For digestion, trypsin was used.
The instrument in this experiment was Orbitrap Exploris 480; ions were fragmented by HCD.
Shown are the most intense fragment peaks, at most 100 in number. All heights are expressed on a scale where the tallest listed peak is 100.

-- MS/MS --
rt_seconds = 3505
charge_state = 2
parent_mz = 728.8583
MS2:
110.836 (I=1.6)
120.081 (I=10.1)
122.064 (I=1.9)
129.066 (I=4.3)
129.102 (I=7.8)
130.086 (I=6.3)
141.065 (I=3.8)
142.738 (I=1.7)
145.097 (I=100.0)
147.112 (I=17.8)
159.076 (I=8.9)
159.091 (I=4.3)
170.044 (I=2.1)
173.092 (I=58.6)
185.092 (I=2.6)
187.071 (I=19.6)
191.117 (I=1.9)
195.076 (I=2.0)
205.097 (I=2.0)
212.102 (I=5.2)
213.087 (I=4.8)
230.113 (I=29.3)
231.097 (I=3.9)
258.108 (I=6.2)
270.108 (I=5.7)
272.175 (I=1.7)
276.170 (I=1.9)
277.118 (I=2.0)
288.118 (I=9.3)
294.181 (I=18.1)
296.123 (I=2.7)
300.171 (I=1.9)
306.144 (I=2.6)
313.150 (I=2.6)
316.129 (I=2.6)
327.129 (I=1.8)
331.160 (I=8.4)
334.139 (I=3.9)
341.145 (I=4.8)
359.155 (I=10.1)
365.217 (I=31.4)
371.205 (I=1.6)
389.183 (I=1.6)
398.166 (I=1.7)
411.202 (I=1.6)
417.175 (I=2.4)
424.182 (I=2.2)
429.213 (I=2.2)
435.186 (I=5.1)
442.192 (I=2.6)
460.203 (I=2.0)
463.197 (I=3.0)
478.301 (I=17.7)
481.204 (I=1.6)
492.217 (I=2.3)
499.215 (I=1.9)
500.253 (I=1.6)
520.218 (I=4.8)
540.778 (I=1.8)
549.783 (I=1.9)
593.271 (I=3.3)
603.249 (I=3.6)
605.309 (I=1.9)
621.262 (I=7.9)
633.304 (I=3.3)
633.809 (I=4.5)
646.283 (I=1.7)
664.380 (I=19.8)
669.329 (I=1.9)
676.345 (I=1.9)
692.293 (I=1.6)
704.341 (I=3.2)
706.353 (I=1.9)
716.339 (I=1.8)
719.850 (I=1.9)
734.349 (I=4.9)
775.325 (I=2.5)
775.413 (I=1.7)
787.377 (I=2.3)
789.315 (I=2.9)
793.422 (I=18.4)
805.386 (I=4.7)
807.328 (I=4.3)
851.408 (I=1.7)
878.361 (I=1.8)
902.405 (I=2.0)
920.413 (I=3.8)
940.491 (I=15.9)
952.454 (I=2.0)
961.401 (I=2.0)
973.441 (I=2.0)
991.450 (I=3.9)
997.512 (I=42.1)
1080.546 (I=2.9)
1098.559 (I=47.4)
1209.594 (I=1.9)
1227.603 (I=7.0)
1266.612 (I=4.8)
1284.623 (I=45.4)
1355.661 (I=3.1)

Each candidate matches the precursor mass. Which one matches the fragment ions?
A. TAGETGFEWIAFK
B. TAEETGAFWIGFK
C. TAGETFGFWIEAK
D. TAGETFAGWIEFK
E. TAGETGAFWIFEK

A, namely TAGETGFEWIAFK. Matched b and y ions: 17 for A, 5 for B, 12 for C, 12 for D and 12 for E.

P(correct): 0.99
Fragment ions:
* 120.08 = Imm-F
* 129.07 = int AG
* 129.10 = y1-H2O
* 130.09 = y1-NH3
* 141.07 = int TG-H2O
* 145.10 = a2
* 147.11 = y1
* 159.08 = int TG
* 159.09 = Imm-W
* 173.09 = b2
* 187.07 = int GE
* 205.10 = int GF
* 212.10 = b3-H2O
* 213.09 = int ET-H2O
* 230.11 = b3
* 231.10 = int ET
* 258.11 = int AGE
* 270.11 = int GET-H2O
* 272.18 = int WI-CO
* 276.17 = y2-H2O
* 277.12 = int FE
* 288.12 = int GET
* 294.18 = y2
* 300.17 = int WI
* 306.14 = int TGF
* 316.13 = int EW
* 331.16 = a4
* 334.14 = int GFE
* 341.15 = b4-H2O
* 359.16 = b4
* 365.22 = y3
* 371.21 = int WIA
* 411.20 = int EWI-H2O
* 429.21 = int EWI
* 435.19 = int ETGF
* 442.19 = b5-H2O
* 460.20 = b5
* 463.20 = int FEW
* 478.30 = y4
* 499.22 = b6-H2O
* 500.25 = int EWIA
* 520.22 = int GFEW
* 540.78 = y9-H2O++
* 549.78 = y9++
* 633.81 = y11-H2O++
* 646.28 = b7-H2O
* 664.38 = y5
* 669.33 = y12-H2O++
* 719.85 = precursor-H2O++
* 775.33 = b8-H2O
* 775.41 = y6-H2O
* 793.42 = y6
* 940.49 = y7
* 961.40 = b9-H2O
* 997.51 = y8
* 1080.55 = y9-H2O
* 1098.56 = y9
* 1209.59 = y10-H2O
* 1227.60 = y10
* 1266.61 = y11-H2O
* 1284.62 = y11
* 1355.66 = y12